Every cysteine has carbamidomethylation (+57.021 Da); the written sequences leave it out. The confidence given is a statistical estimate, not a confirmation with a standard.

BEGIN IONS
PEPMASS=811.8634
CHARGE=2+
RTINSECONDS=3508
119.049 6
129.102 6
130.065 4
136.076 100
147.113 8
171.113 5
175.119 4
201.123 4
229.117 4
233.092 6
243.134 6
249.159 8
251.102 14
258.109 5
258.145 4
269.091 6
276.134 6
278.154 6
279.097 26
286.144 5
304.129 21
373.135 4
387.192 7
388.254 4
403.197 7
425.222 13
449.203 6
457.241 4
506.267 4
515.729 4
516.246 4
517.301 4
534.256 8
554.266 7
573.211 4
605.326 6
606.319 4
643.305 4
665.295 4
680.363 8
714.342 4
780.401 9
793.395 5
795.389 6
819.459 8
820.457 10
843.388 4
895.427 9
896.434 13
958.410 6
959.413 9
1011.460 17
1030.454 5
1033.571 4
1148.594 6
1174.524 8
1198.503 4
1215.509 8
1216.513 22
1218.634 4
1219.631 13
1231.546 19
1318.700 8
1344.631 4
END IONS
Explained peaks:
147.11	y1
388.25	y3
517.30	y4
680.36	y5
795.39	y6
896.43	y7
1011.46	y8
1174.52	y9
1231.55	y10
1344.63	y11
279.10	b2
449.20	b4
129.10	y1-18
251.10	a2
171.11	int. LG
201.12	int. DL-28
229.12	int. DL
258.11	int. EQ
534.26	int. YEQI
136.08	imm Y
Putative peptide: YDLGYDTDYEQIK
Estimated confidence: 99%
Modified residues: none
Monoisotopic mass: 1621.7148 Da
Precursor error: -1.6 ppm
Bonds covered: 10 of 12
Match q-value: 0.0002
Protein match: Putative lipoprotein (PBR_2788, D8DZ74)
Residues: 132-144
Organism: Segatella baroniae
Neutral mass: 1621.712 Da
Residues the ladder does not order: Y1-D2, Q11-I12

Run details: The material is from Segatella baroniae B14. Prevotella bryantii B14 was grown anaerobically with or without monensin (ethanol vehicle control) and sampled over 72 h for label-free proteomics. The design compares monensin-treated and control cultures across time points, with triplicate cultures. Conditions of this sample: strain: B14; material: cells; medium: M2-B. Digest: trypsin. Spectra were acquired by HCD fragmentation; the instrument was Q Exactive HF.